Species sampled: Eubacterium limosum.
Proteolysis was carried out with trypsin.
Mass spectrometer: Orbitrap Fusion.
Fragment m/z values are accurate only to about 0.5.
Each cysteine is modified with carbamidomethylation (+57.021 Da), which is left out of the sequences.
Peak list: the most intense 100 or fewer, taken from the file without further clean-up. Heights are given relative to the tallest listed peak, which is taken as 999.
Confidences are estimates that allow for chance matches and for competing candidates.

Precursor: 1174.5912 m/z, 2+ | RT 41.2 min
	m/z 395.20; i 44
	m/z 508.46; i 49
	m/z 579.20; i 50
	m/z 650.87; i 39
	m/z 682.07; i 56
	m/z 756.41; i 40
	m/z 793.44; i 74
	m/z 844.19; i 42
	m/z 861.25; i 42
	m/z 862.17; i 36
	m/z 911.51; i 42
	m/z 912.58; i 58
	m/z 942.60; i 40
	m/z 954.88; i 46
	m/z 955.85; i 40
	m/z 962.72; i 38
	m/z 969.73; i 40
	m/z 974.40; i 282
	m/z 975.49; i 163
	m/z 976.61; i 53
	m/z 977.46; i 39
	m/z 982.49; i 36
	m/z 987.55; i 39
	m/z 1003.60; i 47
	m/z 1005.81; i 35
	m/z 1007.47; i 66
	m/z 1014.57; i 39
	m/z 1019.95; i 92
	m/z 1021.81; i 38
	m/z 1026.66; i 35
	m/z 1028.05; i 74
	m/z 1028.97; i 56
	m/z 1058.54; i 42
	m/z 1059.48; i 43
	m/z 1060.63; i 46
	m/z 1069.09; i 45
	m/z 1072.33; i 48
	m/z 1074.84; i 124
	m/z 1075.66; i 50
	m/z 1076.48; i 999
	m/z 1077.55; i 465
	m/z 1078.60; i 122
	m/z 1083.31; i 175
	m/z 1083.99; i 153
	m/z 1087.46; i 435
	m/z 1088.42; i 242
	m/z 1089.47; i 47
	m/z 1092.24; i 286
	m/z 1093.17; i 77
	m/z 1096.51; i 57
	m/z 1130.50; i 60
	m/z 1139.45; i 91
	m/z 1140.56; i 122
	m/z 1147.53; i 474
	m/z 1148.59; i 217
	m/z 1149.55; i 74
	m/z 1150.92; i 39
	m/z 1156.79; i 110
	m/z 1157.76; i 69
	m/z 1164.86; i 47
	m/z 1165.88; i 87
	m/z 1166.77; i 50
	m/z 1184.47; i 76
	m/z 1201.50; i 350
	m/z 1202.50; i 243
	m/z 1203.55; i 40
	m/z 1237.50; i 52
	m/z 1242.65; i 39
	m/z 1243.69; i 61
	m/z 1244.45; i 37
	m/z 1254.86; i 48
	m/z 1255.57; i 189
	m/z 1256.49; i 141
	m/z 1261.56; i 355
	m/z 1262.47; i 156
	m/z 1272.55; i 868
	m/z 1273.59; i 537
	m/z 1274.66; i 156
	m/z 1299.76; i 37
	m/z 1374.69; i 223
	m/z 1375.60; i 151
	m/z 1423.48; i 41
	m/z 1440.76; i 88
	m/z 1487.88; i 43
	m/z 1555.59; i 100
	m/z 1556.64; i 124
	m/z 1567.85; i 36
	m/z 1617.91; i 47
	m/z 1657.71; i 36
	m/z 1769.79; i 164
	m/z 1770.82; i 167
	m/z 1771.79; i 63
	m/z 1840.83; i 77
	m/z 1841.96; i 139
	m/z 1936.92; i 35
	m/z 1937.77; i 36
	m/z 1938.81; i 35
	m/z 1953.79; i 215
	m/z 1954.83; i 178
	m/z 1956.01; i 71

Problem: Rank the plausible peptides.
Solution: LDDEMKELLNAPADTIALTQF [99%]

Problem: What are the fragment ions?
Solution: 395.20 y3; 579.20 y5; 793.44 y7; 844.19 b7-NH3; 861.25 b7; 974.40 b8; 975.49 b8 isotope; 1058.54 y10-H2O; 1060.63 y19++; 1076.48 y10; 1077.55 y10 isotope; 1087.46 b9; 1088.42 b9 isotope; 1092.24 b20++; 1130.50 y11-NH3; 1147.53 y11; 1148.59 y11 isotope; 1184.47 b10-NH3; 1201.50 b10; 1202.50 b10 isotope; 1255.57 b11-NH3; 1256.49 b11-NH3 isotope; 1261.56 y12; 1262.47 y12 isotope; 1272.55 b11; 1273.59 b11 isotope; 1374.69 y13; 1375.60 y13 isotope; 1440.76 b13; 1487.88 y14; 1555.59 b14; 1769.79 b16; 1770.82 b16 isotope; 1840.83 b17; 1936.92 b18-NH3; 1937.77 b18-NH3 isotope; 1953.79 b18; 1954.83 b18 isotope

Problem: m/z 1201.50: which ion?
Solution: m/z 1201.50 = b10; the first 10 residues (LDDEMKELLN), charge 1+.

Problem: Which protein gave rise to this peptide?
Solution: phosphoenolpyruvate--glycerone phosphotransferase (dhaK, A0AAC9W3S7), residues 310 to 330 (shared; other genes: 1).

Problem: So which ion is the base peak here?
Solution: m/z 1076.48 is y10: the last 10 residues (PADTIALTQF), charge 1+.

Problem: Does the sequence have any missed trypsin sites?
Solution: 1 (after K6).